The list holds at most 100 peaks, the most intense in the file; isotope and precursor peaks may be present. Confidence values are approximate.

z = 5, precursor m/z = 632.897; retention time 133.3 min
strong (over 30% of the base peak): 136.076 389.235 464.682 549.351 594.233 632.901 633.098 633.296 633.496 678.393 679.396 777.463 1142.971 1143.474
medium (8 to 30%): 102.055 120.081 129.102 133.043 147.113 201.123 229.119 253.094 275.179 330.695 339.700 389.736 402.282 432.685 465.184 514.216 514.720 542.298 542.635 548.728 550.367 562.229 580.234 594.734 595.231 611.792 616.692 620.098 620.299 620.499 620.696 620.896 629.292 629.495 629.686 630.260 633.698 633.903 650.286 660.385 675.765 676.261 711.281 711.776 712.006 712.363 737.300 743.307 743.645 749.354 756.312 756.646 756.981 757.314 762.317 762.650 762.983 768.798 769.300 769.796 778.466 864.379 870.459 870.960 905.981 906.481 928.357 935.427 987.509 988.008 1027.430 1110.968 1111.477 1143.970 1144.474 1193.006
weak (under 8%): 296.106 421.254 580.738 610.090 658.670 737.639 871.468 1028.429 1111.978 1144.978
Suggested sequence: DHM[+15.9949]REAGDVC[+57.0215]YADVYRDGTGVVEFVRK [99%]
Modifications: oxidation on M3 and carbamidomethylation on C10; Chemical formula: C134H206N40O45S2; Bond coverage: 15 of 26; Taxon: Homo sapiens; Observed mass: 3159.449 Da
Interpreted peaks: 102.055 -> E immonium | 120.081 -> F immonium | 129.102 -> y1-H2O | 133.043 -> C(cam) immonium | 136.076 -> Y immonium | 147.113 -> y1 | 201.123 -> internal VE-CO | 229.119 -> internal VE | 253.094 -> b2 | 275.179 -> y4(2+) | 330.695 -> y5-H2O(2+) | 339.700 -> y5(2+) | 389.235 -> y6(2+) | 389.736 -> y6(2+)+i | 402.282 -> y3 | 464.682 -> b8(2+) | 465.184 -> b8(2+)+i | 514.216 -> b9(2+) | 514.720 -> b9(2+)+i | 542.298 -> y14(3+) | 542.635 -> y14(3+)+i | 549.351 -> y4 | 594.233 -> b10(2+) | 594.734 -> b10(2+)+i | 595.231 -> b10(2+)+2i | 620.098 -> parent-CH4SO(5+) | 620.299 -> parent-CH4SO(5+)+i | 620.499 -> parent-CH4SO(5+)+2i | 620.696 -> parent-CH4SO(5+)+3i | 629.292 -> parent-H2O(5+) | 629.495 -> parent-NH3(5+) | 632.901 -> parent(5+) | 633.098 -> parent(5+)+i | 633.296 -> parent(5+)+2i | 633.496 -> parent(5+)+3i | 658.670 -> y17(3+) | 660.385 -> y5-H2O | 675.765 -> b11(2+) | 676.261 -> b11(2+)+i | 678.393 -> y5 | 679.396 -> y5+i | 711.281 -> b12(2+) | 711.776 -> b12(2+)+i | 743.307 -> b19(3+) | 743.645 -> b19(3+)+i | 756.312 -> b6 | 757.314 -> b6+i | 762.317 -> b20(3+) | 762.650 -> b20(3+)+i | 762.983 -> b20(3+)+2i | 768.798 -> b13(2+) | 769.300 -> b13(2+)+i | 769.796 -> b13(2+)+2i | 777.463 -> y6 | 778.466 -> y6+i | 870.459 -> y15(2+) | 870.960 -> y15(2+)+i | 871.468 -> y15(2+)+2i | 905.981 -> y16(2+) | 906.481 -> y16(2+)+i | 928.357 -> b8 | 987.509 -> y17(2+) | 988.008 -> y17(2+)+i | 1027.430 -> b9 | 1028.429 -> b9+i | 1142.971 -> b20(2+) | 1143.474 -> b20(2+)+i | 1143.970 -> b20(2+)+2i | 1144.474 -> b20(2+)+3i

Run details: Origin (species): Homo sapiens. Experimental condition: method: Q Exactive, LC-MS/MS. The enzyme used for digestion was trypsin. Ion dissociation was performed by HCD.